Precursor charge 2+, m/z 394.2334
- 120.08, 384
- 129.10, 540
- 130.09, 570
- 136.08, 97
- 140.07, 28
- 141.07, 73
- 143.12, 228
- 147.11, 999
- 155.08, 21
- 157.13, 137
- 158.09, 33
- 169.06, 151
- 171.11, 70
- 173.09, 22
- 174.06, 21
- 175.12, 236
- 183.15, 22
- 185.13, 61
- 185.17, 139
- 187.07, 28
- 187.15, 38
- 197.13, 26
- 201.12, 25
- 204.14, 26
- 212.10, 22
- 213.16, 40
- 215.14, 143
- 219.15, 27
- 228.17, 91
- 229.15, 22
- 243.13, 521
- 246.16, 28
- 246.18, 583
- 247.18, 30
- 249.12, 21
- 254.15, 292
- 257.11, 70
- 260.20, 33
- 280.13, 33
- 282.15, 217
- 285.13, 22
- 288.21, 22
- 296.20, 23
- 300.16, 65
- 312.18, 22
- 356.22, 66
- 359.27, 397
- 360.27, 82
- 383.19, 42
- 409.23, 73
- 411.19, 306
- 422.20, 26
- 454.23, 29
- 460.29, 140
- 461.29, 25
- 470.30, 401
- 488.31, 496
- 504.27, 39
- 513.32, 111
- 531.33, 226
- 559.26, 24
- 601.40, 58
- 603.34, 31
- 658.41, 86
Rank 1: EGLELVK (confidence 0.99)
Elemental formula: C35H62N8O12
Calculated monoisotopic mass: 786.4487 Da
Precursor neutral mass: 786.452 Da
Peak annotations:
129.10	y1-H2O+
130.09	y1-NH3+
143.12	int GL-CO
147.11	y1+
169.06	b2-H2O+
171.11	int GL
185.17	int LV-CO
187.07	b2+
213.16	int LV
215.14	int LE-CO
228.17	y2-H2O+
229.15	y2-NH3+
243.13	int LE
246.18	y2+
282.15	b3-H2O+
300.16	b3+
359.27	y3+
411.19	b4-H2O+
470.30	y4-H2O+
488.31	y4+
601.40	y5+
658.41	y6+

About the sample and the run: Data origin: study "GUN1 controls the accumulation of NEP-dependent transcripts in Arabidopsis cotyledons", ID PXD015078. Species: Arabidopsis thaliana. Sample details: strain: Col-0; genotype: wild type; material: seedlings (cotyledons); treatment: lincomycin; time: 6 days after sowing; extract: soluble protein fraction. The digest was prepared with trypsin. Tandem mass spectra were obtained on Q Exactive.